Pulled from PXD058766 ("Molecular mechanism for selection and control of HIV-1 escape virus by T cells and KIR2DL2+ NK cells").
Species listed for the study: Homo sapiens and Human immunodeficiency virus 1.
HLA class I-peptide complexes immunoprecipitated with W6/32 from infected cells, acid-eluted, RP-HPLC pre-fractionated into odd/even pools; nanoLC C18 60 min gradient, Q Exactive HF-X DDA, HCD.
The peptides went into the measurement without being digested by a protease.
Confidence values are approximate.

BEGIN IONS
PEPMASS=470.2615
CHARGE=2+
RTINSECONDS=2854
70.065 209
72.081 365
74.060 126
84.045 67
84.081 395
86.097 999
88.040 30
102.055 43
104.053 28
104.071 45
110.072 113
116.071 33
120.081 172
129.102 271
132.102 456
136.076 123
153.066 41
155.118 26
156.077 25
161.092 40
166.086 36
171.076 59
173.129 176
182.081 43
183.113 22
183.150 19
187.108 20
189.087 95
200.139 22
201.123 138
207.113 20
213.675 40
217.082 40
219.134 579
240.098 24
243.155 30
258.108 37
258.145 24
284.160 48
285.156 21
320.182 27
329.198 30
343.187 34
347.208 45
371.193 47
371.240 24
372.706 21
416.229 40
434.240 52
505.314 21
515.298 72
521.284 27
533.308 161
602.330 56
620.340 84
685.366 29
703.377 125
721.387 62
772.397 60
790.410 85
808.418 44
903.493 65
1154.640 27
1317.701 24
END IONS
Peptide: KAFSVSTSL, probability 0.98
Chemical formula: C42H70N10O14 | Theoretical neutral mass: 938.5073 Da | Precursor error: +1.2 ppm | Residues whose order the peaks leave open: K1-A2
Assignments:
72.081: immonium V
74.060: immonium T
84.081: immonium K-NH3
86.097: immonium L/I
120.081: immonium F
132.102: y1
161.092: internal ST-CO
171.076: internal ST-H2O
183.113: b2-NH3
187.108: internal SV
189.087: internal ST
200.139: b2
201.123: y2-H2O
219.134: y2
320.182: y3
329.198: b3-H2O
347.208: b3
416.229: b4-H2O
434.240: b4
505.314: a5
515.298: b5-H2O
533.308: b5
602.330: b6-H2O
620.340: b6
703.377: b7-H2O
721.387: b7
790.410: b8-H2O
808.418: b8